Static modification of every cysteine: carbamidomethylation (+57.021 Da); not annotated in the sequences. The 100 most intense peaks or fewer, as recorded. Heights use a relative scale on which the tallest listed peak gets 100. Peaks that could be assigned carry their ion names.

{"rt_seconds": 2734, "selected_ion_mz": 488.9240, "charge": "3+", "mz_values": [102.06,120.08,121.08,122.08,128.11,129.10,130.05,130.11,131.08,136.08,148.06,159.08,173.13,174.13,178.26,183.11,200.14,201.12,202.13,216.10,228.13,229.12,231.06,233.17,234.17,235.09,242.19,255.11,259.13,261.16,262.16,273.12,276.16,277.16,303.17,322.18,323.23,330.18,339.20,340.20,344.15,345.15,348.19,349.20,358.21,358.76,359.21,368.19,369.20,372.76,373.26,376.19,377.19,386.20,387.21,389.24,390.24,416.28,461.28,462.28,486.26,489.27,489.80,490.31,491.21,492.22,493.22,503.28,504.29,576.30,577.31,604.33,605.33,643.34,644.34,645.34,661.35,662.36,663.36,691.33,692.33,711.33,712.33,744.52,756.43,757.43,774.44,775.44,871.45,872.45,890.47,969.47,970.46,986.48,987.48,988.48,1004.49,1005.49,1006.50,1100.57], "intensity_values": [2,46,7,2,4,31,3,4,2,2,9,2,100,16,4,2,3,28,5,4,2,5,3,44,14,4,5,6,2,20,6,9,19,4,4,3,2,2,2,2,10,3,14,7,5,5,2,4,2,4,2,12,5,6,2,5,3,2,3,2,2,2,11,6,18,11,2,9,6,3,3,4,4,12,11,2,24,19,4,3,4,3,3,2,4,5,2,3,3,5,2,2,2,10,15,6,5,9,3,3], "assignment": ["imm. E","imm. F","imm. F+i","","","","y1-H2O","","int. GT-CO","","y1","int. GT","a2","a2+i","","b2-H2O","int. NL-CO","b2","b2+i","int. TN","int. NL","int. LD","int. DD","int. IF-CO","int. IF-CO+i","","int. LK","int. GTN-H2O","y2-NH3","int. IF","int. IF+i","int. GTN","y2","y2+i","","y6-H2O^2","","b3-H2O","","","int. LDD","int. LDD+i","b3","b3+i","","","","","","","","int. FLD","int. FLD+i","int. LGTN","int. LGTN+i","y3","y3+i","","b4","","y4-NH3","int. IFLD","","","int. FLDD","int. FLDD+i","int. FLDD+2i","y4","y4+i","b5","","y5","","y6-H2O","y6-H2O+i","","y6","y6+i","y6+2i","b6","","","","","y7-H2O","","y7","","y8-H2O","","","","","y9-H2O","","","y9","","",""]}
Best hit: SIFLDDLGTNLKE
Posterior probability: 0.99
Modifications: none | Calculated mass: 1463.7508 Da | Measured neutral mass: 1463.750 Da

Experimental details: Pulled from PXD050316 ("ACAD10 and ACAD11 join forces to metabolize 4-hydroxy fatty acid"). The biological source of the sample is Homo sapiens. Proteins were subjected to digestion with Glu-C. Instrument: Orbitrap Fusion Lumos, HCD.